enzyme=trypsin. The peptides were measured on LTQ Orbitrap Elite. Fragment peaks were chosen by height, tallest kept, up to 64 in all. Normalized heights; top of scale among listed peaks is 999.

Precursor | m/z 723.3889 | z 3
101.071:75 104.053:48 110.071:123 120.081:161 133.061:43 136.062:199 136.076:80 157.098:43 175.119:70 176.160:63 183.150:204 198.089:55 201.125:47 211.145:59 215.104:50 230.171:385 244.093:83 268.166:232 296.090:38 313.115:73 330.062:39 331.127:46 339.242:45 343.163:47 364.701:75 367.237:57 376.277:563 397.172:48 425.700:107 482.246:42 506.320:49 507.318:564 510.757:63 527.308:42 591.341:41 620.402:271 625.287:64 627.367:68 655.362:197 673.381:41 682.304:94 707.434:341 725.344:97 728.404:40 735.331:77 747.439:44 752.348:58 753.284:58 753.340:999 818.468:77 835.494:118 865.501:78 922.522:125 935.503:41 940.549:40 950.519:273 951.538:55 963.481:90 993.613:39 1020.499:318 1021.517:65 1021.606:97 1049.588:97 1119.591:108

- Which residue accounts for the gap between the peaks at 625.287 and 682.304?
  With a residue mass of 57.021, glycine (G) matches the gap of 57.017.

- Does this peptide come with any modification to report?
  Yes, it bears a TMT 6/10/11-plex tag on the N-terminus, phosphorylation on S1 and a TMT 6/10/11-plex tag on K16.

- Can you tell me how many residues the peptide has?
  16 amino acid residues.

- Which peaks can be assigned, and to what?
  376.277 y1 | 507.318 y2 | 620.402 y3 | 707.434 y4 | 835.494 y5 | 950.519 y6 | 1049.588 y7 | 397.172 b1 | 625.287 b3 | 682.304 b4 | 753.340 b5 | 963.481 b7 | 1020.499 b8 | 818.468 y5-NH3 | 527.308 b3-H3PO4 | 655.362 b5-H3PO4 | 735.331 b5-H2O | 865.501 b7-H3PO4 | 922.522 b8-H3PO4 | 725.344 a5 | 157.098 int. GV | 183.150 int. PI-CO | 201.125 int. SL | 211.145 int. PI | 215.104 int. VD | 244.093 int. DQ | 268.166 int. PIG | 313.115 int. DQS-H2O | 331.127 int. DQS | 343.163 int. VDQ | 367.237 int. PIGV | 101.071 imm Q | 104.053 imm M | 230.171 tag ion

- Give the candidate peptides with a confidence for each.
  {"(tmt)-S(ph)LDGAPIGVVDQSLMK(tmt)": "near certain"}

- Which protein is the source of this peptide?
  Erythrocyte membrane protein band 4.1-like 2 (Epb41l2, A0A0G2K162), residues 545 to 560.

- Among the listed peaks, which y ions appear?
  y1, y2, y3, y4, y5, y6 and y7.